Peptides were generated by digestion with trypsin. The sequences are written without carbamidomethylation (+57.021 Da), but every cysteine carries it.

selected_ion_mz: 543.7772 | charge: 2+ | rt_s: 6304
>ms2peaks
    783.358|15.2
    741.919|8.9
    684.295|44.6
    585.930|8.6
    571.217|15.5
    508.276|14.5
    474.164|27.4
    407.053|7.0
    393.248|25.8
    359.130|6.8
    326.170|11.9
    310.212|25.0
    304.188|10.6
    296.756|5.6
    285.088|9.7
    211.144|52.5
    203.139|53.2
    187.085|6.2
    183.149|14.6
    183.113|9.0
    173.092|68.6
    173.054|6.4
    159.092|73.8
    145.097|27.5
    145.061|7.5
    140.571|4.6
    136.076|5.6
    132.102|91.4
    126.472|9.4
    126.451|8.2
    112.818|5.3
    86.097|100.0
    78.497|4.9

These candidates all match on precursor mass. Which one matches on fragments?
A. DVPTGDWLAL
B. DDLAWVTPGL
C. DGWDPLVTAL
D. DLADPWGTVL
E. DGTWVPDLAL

Candidate C. The b and y ion matches total 2 for A, 1 for B, 9 for C, 1 for D and 3 for E.

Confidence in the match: near certain, 99%
Ions assigned: 86.10 [imm(L/I)], 132.10 [y1], 159.09 [imm(W)], 173.09 [int(TA)], 203.14 [y2], 211.14 [int(PL)], 684.30 [b6], 145.10 [int(TA-CO)], 474.16 [b4], 310.21 [int(PLV)], 571.22 [b5], 783.36 [b7], 183.15 [int(PL-CO)], 326.17 [int(DPL)], 304.19 [y3], 145.06 [a2], 359.13 [b3], 173.05 [b2]